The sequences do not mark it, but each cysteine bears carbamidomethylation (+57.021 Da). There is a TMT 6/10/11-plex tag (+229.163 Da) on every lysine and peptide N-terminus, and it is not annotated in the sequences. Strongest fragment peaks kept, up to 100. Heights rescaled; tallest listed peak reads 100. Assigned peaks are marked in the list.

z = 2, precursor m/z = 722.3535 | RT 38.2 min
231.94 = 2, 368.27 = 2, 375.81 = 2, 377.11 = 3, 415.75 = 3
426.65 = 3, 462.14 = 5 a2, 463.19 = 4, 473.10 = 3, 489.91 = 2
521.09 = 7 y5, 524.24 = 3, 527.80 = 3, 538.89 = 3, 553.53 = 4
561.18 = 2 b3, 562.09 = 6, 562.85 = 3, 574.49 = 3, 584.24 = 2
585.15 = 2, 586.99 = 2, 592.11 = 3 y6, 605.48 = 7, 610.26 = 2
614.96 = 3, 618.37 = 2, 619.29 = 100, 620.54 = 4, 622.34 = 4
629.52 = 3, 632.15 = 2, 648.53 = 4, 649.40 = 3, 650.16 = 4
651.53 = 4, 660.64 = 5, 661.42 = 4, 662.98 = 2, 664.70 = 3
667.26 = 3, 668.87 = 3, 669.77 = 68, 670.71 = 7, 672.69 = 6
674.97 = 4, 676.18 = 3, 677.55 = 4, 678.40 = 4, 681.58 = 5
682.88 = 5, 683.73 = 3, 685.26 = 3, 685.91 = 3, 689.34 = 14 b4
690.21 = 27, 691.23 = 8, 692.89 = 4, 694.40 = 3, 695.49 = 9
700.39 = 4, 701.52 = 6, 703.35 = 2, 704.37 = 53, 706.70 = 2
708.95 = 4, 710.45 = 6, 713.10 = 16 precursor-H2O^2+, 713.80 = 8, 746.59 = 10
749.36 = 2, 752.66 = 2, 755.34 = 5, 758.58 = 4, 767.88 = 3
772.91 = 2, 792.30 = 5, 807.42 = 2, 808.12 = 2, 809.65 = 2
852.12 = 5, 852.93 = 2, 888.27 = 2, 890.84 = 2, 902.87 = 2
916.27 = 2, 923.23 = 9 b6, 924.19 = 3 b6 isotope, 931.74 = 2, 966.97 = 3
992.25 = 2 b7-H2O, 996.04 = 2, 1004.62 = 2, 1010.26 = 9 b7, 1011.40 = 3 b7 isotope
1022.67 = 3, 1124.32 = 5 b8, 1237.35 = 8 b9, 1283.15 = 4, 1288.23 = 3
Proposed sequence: EMAQYASNITS, probability 90%
Mods: only the fixed ones
Precursor mass error: +0.7 ppm
From protein: Acetyl-CoA carboxylase 1 (ACACA, Q13085)
Organism: Homo sapiens
Termini: one end was not made by the enzyme
Order not shown by the fragments: E1-A3, T10-S11

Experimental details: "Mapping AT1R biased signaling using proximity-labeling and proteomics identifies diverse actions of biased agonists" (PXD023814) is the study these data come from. The sample is from Homo sapiens. Conditions of this sample: material: cells (streptavidin-enriched proximity-labeled proteins); genotype: doxycycline-inducible AT1R-APEX overexpression; extract: biotin-streptavidin enrichment; method: TMT multiplexed labeling, Orbitrap. Proteins were subjected to digestion with trypsin. Tandem mass spectra were obtained by CID. Low-resolution MS/MS; allow 0.5 m/z on fragment masses.